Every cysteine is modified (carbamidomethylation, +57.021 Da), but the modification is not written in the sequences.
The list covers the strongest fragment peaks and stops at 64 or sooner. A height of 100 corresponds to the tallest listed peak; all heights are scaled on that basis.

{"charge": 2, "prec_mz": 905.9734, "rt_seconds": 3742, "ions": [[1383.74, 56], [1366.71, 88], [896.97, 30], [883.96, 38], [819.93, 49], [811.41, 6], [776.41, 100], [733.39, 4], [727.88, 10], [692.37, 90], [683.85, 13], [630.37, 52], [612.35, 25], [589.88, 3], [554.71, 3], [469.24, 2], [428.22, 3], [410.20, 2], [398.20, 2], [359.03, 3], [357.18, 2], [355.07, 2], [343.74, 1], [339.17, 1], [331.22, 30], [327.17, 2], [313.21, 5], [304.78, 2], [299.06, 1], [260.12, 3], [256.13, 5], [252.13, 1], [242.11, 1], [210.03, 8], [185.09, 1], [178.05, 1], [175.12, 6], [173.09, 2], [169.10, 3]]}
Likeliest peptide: TASPAPATGAAAVDALDRR
Confidence in the match: 0.90
Lower-ranked matches: none close
Modifications: none | Chemical formula: C75H127N25O27 | Monoisotopic mass: 1809.9333 Da | Precursor mass error: -0.6 ppm | Intensity explained: 88% | Bonds covered: 7 of 18 | Neutral mass: 1809.932 Da | Residues whose order the peaks leave open: T1-A2, P6-D14, A15-D17
Assignments:
mz,ion
776.41,y16++
692.37,y14++
1366.71,y14-NH3+
1383.74,y14+
630.37,y5+
819.93,y17++
896.97,prec-H2O++
331.22,y2+
612.35,y5-H2O+
683.85,y14-NH3++
175.12,y1+
811.41,y17-NH3++
256.13,int(ASP)
313.21,y2-H2O+
428.22,b5+
260.12,b3+
169.10,int(PA)
327.17,int(ASPA)
173.09,b2+
469.24,int(PATGAA)
398.20,int(PATGA)
410.20,b5-H2O+
357.18,b4+
242.11,b3-H2O+
339.17,b4-H2O+
185.09,int(SP)

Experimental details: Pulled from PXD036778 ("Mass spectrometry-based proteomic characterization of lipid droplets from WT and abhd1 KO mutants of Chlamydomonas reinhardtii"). Sample source (organism): Chlamydomonas reinhardtii. Lipid droplets were isolated from nitrogen-starved Chlamydomonas reinhardtii wild type and two abhd1 insertional knockout mutants. Label-free proteomics compares the LD protein composition between the mutants and wild type, with three replicates each. The sample: material: isolated lipid droplets; treatment: nitrogen starvation; genotype: abhd1-1 knockout. Enzyme used for proteolysis: trypsin. What were the spectra measured on? Q Exactive HF.